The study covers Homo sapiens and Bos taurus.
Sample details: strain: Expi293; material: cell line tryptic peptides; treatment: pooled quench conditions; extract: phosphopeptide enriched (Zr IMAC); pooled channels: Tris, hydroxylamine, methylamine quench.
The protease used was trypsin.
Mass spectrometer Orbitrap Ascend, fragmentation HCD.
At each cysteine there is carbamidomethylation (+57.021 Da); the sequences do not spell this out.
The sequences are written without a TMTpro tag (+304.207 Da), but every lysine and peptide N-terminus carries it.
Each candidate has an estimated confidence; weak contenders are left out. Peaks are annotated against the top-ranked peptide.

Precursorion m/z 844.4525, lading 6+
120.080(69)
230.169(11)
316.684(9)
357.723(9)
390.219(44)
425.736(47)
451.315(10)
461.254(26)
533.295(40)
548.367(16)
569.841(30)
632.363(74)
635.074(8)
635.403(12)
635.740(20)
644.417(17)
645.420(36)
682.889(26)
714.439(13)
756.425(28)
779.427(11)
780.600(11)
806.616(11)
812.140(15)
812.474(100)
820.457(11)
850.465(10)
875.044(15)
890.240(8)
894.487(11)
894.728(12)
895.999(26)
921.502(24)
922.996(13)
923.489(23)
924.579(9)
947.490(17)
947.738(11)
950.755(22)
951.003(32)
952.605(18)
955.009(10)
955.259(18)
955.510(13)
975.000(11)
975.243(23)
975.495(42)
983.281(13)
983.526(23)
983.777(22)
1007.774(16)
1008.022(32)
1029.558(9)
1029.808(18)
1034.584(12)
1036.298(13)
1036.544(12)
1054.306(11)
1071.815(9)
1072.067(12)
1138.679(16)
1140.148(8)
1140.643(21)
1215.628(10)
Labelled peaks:
* 451.315 = y1
* 952.605 = y9^2
* 635.403 = y9^3
* 533.295 = b3
* 632.363 = b4
* 779.427 = b5
* 850.465 = b6
* 921.502 = b7
* 1034.584 = b8
* 120.080 = Imm-F
* 635.740 = y9^3 iso1
Likeliest peptide: GGNVFAALIQDQS[+79.9663]EEEEEEEKHPPKPAKPEK
Reliability: 0.90
PTMs: phosphorylation on S13; Mass error: -2.0 ppm; Cleavages seen: 8 of 30; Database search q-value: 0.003